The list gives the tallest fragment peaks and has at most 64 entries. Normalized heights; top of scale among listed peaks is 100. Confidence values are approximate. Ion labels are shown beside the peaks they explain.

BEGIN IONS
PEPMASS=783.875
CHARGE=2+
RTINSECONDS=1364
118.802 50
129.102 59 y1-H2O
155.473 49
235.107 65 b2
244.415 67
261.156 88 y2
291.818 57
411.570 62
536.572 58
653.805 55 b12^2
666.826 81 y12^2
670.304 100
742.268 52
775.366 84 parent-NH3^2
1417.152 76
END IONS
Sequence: YAGEQKDDTANINK, 0.60
Measured neutral mass: 1565.735 Da

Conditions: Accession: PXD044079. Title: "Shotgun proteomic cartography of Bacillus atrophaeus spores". The biological material was derived from Bacillus atrophaeus ATCC 9372. Experimental condition: strain: ATCC 9372; material: spores; extract: SDS-PAGE single band, trypsin digest. Proteolysis: trypsin. The mass spectrometer used for acquisition was Q Exactive HF.